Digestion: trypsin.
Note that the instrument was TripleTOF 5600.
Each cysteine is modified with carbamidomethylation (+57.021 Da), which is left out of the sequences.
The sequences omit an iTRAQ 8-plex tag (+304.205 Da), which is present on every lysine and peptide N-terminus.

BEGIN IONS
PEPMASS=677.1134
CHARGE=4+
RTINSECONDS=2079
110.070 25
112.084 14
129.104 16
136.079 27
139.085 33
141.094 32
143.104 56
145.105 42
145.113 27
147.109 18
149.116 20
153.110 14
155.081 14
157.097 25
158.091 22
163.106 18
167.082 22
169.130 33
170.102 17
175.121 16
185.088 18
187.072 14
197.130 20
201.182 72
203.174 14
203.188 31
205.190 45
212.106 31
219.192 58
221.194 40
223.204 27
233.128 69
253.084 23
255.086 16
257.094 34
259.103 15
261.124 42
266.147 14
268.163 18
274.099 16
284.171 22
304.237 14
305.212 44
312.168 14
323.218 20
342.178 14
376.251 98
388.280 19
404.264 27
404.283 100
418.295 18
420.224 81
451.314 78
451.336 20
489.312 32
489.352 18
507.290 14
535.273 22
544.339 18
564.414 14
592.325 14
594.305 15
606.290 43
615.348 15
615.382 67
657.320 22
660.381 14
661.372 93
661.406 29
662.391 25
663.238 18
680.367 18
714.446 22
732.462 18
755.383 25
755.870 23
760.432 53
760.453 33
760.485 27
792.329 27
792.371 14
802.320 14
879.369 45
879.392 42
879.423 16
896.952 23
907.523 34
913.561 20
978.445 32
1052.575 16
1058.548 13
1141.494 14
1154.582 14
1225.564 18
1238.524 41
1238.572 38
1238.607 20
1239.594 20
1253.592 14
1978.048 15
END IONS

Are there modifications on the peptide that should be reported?
Negative.

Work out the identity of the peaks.
175.121 y1 +R | 420.224 y4 +SAS | 606.290 y6 +AD | 879.369 y9 +SGE | 978.445 y10 +V | 1141.494 y11 +Y | 1238.572 y12 +P | 376.251 b1 +A | 661.372 b4 +IGD | 760.453 b5 +V | 907.523 b6 +F | 158.091 y1-17 | 732.462 a5 | 136.079 imm. Y | 305.212 intact tag

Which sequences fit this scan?
AIGDVFQKPYVSGEADSASR
Estimated confidence: 99%

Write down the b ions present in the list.
b1, b4, b5 and b6.